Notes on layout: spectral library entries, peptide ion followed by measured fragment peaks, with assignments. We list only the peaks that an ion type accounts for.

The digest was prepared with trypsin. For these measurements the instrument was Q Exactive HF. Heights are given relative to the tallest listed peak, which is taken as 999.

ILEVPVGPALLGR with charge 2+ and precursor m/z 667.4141
169.134 39 int VP-CO
175.119 15 y1
197.128 30 int VP
199.181 186 a2
201.123 33 int EV-CO
227.175 299 b2
229.118 12 int EV
232.140 13 y2
243.134 40 int LE
328.224 16 a3
342.203 51 int LEV
356.218 352 b3
427.290 28 a4
440.274 95 y9^2
455.287 31 b4
489.812 29 y10^2
535.326 11 int PVGPAL
626.403 48 y6
683.419 125 y7
782.490 49 y8
862.516 27 y9-NH3
879.541 999 y9
978.607 67 y10
1107.653 98 y11
Confidence: 99%

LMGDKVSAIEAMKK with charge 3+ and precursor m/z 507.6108
129.102 999 y1-H2O
130.086 111 y1-NH3
147.112 162 y1
217.137 526 a2
245.132 115 b2
275.207 111 y2
294.664 68 y5-H2O^2
301.152 75 int GDK
400.220 174 int GDKV
406.248 64 y3
432.194 57 int MGDK
477.286 207 y4
552.826 72 y10^2
588.311 85 y5-H2O
606.327 290 y5
638.852 440 y12^2
704.371 428 y13^2
784.404 65 b8-H2O
790.445 89 y7
802.411 191 b8
877.480 490 y8
976.553 246 y9
Confidence: 99%

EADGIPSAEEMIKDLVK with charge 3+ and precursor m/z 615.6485
129.102 107 y1-H2O
130.086 83 y1-NH3
147.113 142 y1
157.097 87 int PS-CO
167.081 54 int PS-H2O
173.056 46 int DG
173.092 122 a2
183.076 247 b2-H2O
185.092 92 int PS
201.088 44 b2
201.123 57 int DL-CO
229.118 25 int DL
238.119 74 int PSA-H2O
244.094 47 int ADG
246.182 59 y2
256.129 67 int PSA
286.140 32 int DGI
298.103 159 b3-H2O
355.124 405 b4-H2O
357.175 36 int ADGI
359.265 67 y3
385.173 84 int PSAE
456.283 45 y4-H2O
474.292 70 y4
514.214 64 int PSAEE
552.805 43 y9^2
588.321 94 y10^2
602.388 89 y5
631.835 136 y11^2
645.258 95 int PSAEEM
671.359 71 y12-H2O^2
680.363 999 y12^2
715.479 106 y6
846.509 107 y7
975.562 133 y8
1086.580 43 y9-H2O
1104.597 96 y9
1175.637 121 y10
1262.671 148 y11
1359.712 79 y12
Confidence: 99%